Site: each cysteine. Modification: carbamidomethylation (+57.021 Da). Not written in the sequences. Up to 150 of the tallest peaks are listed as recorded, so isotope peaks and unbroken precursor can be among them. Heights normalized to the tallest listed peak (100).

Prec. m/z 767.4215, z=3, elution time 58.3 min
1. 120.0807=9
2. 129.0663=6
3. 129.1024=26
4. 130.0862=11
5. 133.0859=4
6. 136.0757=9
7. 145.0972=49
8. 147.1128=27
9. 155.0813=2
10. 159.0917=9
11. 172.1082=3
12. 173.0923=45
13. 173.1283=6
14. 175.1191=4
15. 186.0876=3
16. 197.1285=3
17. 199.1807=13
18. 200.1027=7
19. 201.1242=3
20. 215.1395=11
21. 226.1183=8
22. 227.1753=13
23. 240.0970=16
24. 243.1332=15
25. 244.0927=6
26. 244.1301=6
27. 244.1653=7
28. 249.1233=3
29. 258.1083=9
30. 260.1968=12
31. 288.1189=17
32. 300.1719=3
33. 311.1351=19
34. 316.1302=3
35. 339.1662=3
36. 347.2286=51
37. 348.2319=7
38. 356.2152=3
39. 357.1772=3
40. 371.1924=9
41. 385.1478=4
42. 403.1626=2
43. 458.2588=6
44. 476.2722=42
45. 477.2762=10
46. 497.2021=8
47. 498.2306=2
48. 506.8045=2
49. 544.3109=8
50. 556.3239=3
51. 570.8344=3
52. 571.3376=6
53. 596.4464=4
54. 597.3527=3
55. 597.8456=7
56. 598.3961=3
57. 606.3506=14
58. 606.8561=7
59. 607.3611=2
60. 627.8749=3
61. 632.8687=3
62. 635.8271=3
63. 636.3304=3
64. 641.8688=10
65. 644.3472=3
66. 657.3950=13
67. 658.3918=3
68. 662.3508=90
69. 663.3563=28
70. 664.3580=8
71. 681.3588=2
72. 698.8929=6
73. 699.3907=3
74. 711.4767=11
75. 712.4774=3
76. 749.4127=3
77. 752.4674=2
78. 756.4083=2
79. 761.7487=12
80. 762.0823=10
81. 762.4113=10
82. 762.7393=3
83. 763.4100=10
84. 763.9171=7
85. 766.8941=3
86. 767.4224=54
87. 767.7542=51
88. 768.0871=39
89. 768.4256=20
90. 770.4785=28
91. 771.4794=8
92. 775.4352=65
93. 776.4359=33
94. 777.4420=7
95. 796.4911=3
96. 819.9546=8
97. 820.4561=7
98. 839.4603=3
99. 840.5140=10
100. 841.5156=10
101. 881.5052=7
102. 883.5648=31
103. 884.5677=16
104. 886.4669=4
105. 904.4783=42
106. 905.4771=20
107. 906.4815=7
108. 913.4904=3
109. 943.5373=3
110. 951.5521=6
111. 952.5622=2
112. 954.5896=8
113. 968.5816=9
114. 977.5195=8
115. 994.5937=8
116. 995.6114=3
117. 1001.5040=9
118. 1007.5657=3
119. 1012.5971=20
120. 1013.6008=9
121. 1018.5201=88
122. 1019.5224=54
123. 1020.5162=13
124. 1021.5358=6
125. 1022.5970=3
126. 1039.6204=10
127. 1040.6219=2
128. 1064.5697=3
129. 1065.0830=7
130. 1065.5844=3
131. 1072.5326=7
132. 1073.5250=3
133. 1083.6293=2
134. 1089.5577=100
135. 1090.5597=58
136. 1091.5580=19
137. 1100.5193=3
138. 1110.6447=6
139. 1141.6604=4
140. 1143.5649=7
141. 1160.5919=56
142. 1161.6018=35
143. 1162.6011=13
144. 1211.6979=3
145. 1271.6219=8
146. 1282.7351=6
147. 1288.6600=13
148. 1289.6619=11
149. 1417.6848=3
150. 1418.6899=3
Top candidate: TADKKLLLEQAANEIWESIK
Certainty: 99%
Elemental formula: C103H170N26O33
Protein: Ubiquitin-like modifier-activating enzyme ATG7 (ATG7, O95352)
Position in protein: 98-117
Taxon: Homo sapiens
Ion assignments: 129.1024 [y1-H2O], 130.0862 [y1-NH3], 145.0972 [a2], 147.1128 [y1], 155.0813 [b2-H2O], 159.0917 [Imm-W], 172.1082 [internal QA-CO], 173.0923 [b2], 173.1283 [internal SI-CO], 186.0876 [internal AN], 199.1807 [internal LL-CO], 200.1027 [internal QA], 201.1242 [internal SI], 215.1395 [internal LE-CO], 227.1753 [internal LL], 240.0970 [internal EQ-H2O], 243.1332 [internal LE], 244.0927 [internal NE], 244.1301 [internal DK], 258.1083 [internal EQ], 260.1968 [y2], 288.1189 [b3], 300.1719 [internal IW], 316.1302 [internal WE], 339.1662 [internal NEI-H2O], 347.2286 [y3], 348.2319 [y3 isotope], 356.2152 [internal LLE], 357.1772 [internal NEI], 371.1924 [internal LEQ], 385.1478 [internal WES-H2O], 403.1626 [internal WES], 458.2588 [y4-H2O], 476.2722 [y4], 477.2762 [y4 isotope], 506.8045 [b9 2+], 544.3109 [b5], 570.8344 [b10 2+], 597.3527 [b11-H2O 2+], 597.8456 [b11-NH3 2+], 606.3506 [b11 2+], 606.8561 [b11 2+ isotope], 607.3611 [b11 2+ 2nd isotope], 632.8687 [b12-H2O 2+], 635.8271 [y11-H2O 2+], 636.3304 [y11-H2O 2+ isotope], 641.8688 [b12 2+], 644.3472 [y5-H2O], 657.3950 [b6], 662.3508 [y5], 663.3563 [y5 isotope], 664.3580 [y5 2nd isotope], 698.8929 [b13 2+], 699.3907 [b13 2+ isotope], 752.4674 [b7-H2O], 761.7487 [precursor-NH3 3+], 762.0823 [precursor-NH3 3+ isotope], 762.4113 [precursor-NH3 3+ 2nd isotope], 762.7393 [precursor-NH3 3+ 3rd isotope], 763.4100 [b14 2+], 763.9171 [b14 2+ isotope], 767.4224 [precursor 3+], 767.7542 [precursor 3+ isotope], 768.0871 [precursor 3+ 2nd isotope], 768.4256 [precursor 3+ 3rd isotope], 770.4785 [b7], 771.4794 [b7 isotope], 775.4352 [y6], 776.4359 [y6 isotope], 777.4420 [y6 2nd isotope], 819.9546 [b15 2+], 820.4561 [b15 2+ isotope], 883.5648 [b8], 884.5677 [b8 isotope], 886.4669 [y7-H2O], 904.4783 [y7], 905.4771 [y7 isotope], 906.4815 [y7 2nd isotope], 977.5195 [b17 2+], 994.5937 [b9-H2O], 1001.5040 [y8-NH3], 1012.5971 [b9], 1013.6008 [b9 isotope], 1018.5201 [y8], 1019.5224 [y8 isotope], 1072.5326 [y9-NH3], 1089.5577 [y9], 1090.5597 [y9 isotope], 1091.5580 [y9 2nd isotope], 1143.5649 [y10-NH3], 1160.5919 [y10], 1161.6018 [y10 isotope], 1162.6011 [y10 2nd isotope], 1211.6979 [b11], 1271.6219 [y11-NH3], 1282.7351 [b12], 1288.6600 [y11], 1289.6619 [y11 isotope], 1417.6848 [y12], 1418.6899 [y12 isotope]

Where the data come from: Species of origin: Homo sapiens. The digesting enzyme was trypsin. Fragmentation type: HCD.